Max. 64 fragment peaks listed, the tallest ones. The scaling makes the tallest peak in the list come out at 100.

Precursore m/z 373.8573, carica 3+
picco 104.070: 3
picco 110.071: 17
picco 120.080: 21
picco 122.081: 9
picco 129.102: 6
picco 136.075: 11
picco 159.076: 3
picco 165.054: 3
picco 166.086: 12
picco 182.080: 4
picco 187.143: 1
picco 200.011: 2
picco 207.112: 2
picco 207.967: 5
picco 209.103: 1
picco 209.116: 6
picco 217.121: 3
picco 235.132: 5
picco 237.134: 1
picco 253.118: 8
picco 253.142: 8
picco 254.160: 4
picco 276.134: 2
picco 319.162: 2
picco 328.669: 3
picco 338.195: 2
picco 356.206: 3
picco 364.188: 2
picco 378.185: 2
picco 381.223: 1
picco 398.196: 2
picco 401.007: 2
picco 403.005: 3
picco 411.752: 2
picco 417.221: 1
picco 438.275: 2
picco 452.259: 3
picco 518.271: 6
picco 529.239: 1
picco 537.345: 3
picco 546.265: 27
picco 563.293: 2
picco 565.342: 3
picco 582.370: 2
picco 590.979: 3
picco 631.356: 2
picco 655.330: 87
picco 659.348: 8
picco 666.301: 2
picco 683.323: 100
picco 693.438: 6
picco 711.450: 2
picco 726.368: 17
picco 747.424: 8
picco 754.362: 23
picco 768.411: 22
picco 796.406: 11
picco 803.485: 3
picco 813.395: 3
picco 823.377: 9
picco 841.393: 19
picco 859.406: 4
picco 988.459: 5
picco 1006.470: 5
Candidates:
  PRYEHASFI, 0.99
Mods: none | Calculated monoisotopic mass: 1118.5509 Da | Matched intensity: 67% | Bonds covered: 7 of 8 | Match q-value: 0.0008 | From protein: Rab9 effector protein with kelch motifs (RABEPK, Q7Z6M1) | Precursor neutral mass: 1118.550 Da | Residues the ladder does not order: P1-R2
Peak annotations:
  110.07 immonium H
  120.08 immonium F
  136.08 immonium Y
  159.08 int AS
  209.10 int HA
  209.12 b3^2
  237.13 b2-NH3
  254.16 b2
  417.22 b3
  518.27 a4
  529.24 b4-NH3
  546.27 b4
  655.33 a5
  666.30 b5-NH3
  683.32 b5
  726.37 a6
  754.36 b6
  813.40 a7
  823.38 b7-H2O
  841.39 b7
  988.46 b8

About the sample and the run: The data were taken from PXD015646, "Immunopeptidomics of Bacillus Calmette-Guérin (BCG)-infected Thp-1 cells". Sample details: organism: Homo sapiens infected with Mycobacterium bovis BCG; strain: THP-1; material: macrophage-like cells (PMA-differentiated); treatment: infection with BCG-GFP; extract: HLA class I-bound peptides (W6/32 immunoprecipitation); fraction: pooled odd HPLC fractions. Note that the peptides were measured with no protease digestion. Instrument of acquisition: Orbitrap Fusion Lumos.